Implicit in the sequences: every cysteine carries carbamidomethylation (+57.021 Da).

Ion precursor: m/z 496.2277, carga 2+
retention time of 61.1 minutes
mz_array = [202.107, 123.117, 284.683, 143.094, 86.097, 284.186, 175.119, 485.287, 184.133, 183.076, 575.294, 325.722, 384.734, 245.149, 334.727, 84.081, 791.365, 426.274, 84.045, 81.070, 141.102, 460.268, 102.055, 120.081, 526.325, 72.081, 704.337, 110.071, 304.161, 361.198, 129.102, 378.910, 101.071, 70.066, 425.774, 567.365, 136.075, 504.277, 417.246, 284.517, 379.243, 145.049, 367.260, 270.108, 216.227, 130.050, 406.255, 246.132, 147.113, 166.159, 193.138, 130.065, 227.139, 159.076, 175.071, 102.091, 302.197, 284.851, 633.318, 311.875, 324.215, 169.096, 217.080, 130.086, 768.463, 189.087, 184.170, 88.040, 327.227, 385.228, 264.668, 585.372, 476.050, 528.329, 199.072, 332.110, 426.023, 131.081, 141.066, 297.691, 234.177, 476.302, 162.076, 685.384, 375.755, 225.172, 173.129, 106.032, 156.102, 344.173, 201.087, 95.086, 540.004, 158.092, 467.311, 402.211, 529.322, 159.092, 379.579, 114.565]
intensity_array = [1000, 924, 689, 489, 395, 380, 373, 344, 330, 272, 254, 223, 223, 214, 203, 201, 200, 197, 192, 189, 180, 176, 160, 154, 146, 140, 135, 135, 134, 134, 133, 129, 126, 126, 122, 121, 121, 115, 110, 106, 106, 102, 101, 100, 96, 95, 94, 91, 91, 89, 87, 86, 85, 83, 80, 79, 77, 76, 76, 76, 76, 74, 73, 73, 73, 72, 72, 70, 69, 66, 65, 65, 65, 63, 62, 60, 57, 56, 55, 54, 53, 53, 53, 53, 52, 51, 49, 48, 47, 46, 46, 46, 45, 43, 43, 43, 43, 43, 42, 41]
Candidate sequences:
#1 (ac)-SASEDVWR: firm, 99%
Molecular formula: C42H62N12O16; Intensity explained: 18%; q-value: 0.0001; Protein match: Sulfotransferase 1B1 (Sult1b1, Q9QWG7); Protein positions: 2-9; Protein's organism: Mus musculus; Neutral mass: 990.441 Da; Order not shown by the fragments: none
Fragment ions: 175.119: y1, 183.076: b2-H2O, 575.294: y4, 791.365: y6, 84.045: imm. E-H2O, 460.268: y3, 102.055: a1, 72.081: imm. V, 704.337: y5, 361.198: y2, 270.108: b3-H2O, 130.050: b1, 88.040: imm. D, 344.173: y2-NH3, 201.087: b2, 158.092: y1-NH3, 159.092: imm. W

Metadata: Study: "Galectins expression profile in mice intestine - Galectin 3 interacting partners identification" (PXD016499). The sample was obtained from Mus musculus. Sample conditions: strain: C57BL/6; material: jejunum enterocytes. For digestion, trypsin was used. The data were collected using HCD fragmentation.